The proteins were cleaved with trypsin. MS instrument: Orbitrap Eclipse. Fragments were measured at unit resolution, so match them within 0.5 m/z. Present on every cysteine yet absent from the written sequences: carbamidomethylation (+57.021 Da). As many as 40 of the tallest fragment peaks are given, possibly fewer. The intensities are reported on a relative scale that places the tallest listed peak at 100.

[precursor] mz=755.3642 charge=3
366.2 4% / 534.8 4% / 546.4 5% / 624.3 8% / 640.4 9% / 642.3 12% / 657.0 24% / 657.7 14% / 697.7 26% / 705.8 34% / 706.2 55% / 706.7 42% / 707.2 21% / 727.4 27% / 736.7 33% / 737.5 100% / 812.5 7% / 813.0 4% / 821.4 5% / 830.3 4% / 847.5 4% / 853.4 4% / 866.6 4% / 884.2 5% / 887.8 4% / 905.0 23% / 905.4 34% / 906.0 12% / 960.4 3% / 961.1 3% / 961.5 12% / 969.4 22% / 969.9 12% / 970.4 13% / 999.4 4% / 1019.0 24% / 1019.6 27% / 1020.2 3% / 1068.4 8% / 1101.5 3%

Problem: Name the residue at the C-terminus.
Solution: Lysine (K).

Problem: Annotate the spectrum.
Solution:
y(7)	847.5
y(8)	961.5
y(12)^2	697.7
y(14)^2	812.5
y(16)^2	905.0
y(17)^2	969.4
y(18)^2	1019.0
y(19)^2	1068.4
y(17)-H2O^2	960.4
b(8)-NH3	853.4
b(9)-H2O	999.4
b(10)-NH3	1101.5
b(15)-H2O^2	821.4
a(7)	727.4
y(11)^2 or b(6)-NH3	624.3

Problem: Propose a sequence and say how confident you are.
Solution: QVVEGQNDFTGKNIENESQK [confident]

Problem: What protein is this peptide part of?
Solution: COPII coat assembly protein SEC16 (SEC16, P48415), residues 384 to 403.